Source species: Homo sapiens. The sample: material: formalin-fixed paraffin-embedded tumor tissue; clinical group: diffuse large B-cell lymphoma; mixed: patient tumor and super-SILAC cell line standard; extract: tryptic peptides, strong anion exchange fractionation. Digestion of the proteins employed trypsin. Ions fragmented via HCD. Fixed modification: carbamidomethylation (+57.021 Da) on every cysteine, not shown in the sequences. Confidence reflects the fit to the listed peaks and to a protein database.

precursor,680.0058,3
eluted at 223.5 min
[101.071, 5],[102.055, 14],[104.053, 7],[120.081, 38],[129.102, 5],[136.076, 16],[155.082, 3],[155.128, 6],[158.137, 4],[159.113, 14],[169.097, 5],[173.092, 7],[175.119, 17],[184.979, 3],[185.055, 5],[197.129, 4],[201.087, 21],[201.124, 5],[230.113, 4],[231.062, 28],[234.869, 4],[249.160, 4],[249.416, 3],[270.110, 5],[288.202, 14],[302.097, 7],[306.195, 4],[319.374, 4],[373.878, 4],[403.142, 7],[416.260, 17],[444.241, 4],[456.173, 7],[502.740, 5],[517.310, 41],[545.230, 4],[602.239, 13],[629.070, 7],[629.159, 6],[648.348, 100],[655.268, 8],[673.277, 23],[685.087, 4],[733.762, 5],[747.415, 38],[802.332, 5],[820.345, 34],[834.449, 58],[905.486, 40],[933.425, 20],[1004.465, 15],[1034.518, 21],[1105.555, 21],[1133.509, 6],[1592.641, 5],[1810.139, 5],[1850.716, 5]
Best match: N[Deamidated]DATAQAFLAEASVMTQLR, high
Formula: C86H140N24O31S | Mass error: +5.8 ppm | Cleavages seen: 16 of 18 | Protein match: Tyrosine-protein kinase CSK (CSK, P41240) | Residues: 226-244 | Observed mass: 2036.996 Da
Assigned peaks: 648.348 -> y5; 834.449 -> y7; 517.310 -> y4; 905.486 -> y8; 747.415 -> y6; 120.081 -> F immonium; 820.345 -> b8; 231.062 -> b2; 673.277 -> b7; 1034.518 -> y9; 1105.555 -> y10; 201.087 -> internal AE; 933.425 -> b9; 416.260 -> y3; 175.119 -> y1; 1004.465 -> b10; 288.202 -> y2; 102.055 -> E immonium; 602.239 -> b6; 655.268 -> b7-H2O; 302.097 -> b3; 104.053 -> M immonium; 456.173 -> b5-H2O; 173.092 -> internal AT; 403.142 -> b4; 1133.509 -> b11; 802.332 -> b8-H2O; 101.071 -> Q immonium; 230.113 -> internal TQ; 444.241 -> y8-H2O²⁺; 155.082 -> internal AT-H2O